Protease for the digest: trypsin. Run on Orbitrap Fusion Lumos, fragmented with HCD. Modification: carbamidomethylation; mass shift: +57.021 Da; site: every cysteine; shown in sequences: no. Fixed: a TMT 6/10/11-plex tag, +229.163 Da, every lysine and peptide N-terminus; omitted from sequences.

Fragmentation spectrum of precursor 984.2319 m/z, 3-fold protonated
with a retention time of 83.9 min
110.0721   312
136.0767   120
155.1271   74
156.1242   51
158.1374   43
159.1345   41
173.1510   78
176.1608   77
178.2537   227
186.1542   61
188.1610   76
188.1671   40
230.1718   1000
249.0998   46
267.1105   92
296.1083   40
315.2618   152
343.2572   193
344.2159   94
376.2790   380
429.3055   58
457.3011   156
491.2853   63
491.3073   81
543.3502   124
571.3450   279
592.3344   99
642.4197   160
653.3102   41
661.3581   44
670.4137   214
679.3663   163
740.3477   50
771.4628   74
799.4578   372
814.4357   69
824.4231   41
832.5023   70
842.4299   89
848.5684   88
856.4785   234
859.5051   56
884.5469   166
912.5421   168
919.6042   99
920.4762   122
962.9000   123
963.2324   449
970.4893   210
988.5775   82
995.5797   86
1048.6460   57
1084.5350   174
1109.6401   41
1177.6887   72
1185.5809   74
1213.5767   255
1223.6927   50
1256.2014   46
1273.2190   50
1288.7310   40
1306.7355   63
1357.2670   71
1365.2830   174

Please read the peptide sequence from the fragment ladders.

From precursor m/z 984.2319 and charge 3+, the neutral mass comes to 2949.674 Da.

y series, reading in from the C-terminus, initial value water plus a proton (19.018):
y1 376.2790: +357.2612 = K(+229.16)
y2 491.3073: +115.0283 = D
y3 848.5684: +357.2611 = K(+229.16)
y4 919.6042: +71.0358 = A
y5 1048.6460: +129.0418 = E
y6 1177.6887: +129.0427 = E
y7 1306.7355: +129.0468 = E
How far from the last y ion to MH+? 1643.95 = an unassigned stretch

b ladder, starting at 1.007 for a proton, read from the N-terminus:
b1 343.2572: +342.2499 = L/I with the terminal +229.16
b2 457.3011: +114.0439 = N
b3 571.3450: +114.0439 = N
b4 670.4137: +99.0687 = V
b5 799.4578: +129.0441 = E
b6 912.5421: +113.0843 = L/I

Between the cleavages of b 912.5421 and y 1306.7355, by the precursor mass: 732.41 = an unassigned stretch

Reading, N- to C-terminus: LNNVEL{732.41}EEEAKDK (unresolved stretches are given as masses). L is written for L/I.

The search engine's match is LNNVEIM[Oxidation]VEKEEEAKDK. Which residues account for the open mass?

Gap 732.41 -> M[Oxidation]VEK[TMT6plex] (732.404)
Total: 2949.650 Da calculated, 2949.674 Da from the precursor.

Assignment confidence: almost certain
Peak annotations: 230.1718 is tag ion | 315.2618 is a1 | 343.2572 is b1 | 376.2790 is y1 | 429.3055 is a2 | 457.3011 is b2 | 491.3073 is y2 | 543.3502 is a3 | 571.3450 is b3 | 642.4197 is a4 | 670.4137 is b4 | 771.4628 is a5 | 799.4578 is b5 | 832.5023 is y8(2+) | 848.5684 is y3 | 884.5469 is a6 | 912.5421 is b6 | 919.6042 is y4 | 962.9000 is precursor-64(3+) | 995.5797 is b7-64 | 1048.6460 is y5 | 1177.6887 is y6 | 1223.6927 is b9-64 | 1288.7310 is y7-18 | 1306.7355 is y7